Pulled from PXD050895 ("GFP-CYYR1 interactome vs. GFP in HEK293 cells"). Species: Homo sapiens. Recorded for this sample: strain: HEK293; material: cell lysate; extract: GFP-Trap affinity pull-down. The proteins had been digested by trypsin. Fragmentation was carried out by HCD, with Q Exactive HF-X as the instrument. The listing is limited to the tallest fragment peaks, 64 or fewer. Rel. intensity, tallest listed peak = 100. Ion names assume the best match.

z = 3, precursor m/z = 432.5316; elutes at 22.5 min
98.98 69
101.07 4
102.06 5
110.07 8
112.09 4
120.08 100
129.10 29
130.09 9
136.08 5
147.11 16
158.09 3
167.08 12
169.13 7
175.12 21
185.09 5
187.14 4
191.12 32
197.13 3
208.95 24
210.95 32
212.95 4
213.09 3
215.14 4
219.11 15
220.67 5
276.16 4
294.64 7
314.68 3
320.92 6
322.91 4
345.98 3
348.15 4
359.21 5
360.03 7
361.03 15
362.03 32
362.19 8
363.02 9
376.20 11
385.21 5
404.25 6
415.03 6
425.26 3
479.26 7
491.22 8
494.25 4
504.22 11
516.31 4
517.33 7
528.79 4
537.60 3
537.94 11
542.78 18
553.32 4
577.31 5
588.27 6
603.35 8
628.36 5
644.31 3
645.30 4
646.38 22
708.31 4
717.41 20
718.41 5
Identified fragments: 175.12 (y1 +R), 376.20 (y4 +SGG), 491.22 (y5 +D), 588.27 (y6 +P), 294.64 (y6^2), 645.30 (y7 +G), 504.22 (b4), 708.31 (b6 +FG), 158.09 (y1-17), 644.31 (b6-64), 102.06 (imm(E)), 112.09 (imm(R-17)), 120.08 (imm(F))
Likeliest peptide: RM[Oxidation]AEFGPDSGGR (confidence 0.99)
Modified residues: oxidation on M2; Calculated monoisotopic mass: 1294.5724 Da; Mass error: +0.4 ppm; Explained intensity: 26%; Bond coverage: 6 of 11; Taxon: Homo sapiens; Precursor neutral mass: 1294.573 Da; Order not shown by the fragments: R1-E4, S9-G11
Looks chimeric with: FAELKEK, 2+, precursor 432.74. Ions: 147.11 (y1), 219.11 (b2), 276.16 (y2), 348.15 (b3), 404.25 (y3), 517.33 (y4), 646.38 (y5), 717.41 (y6)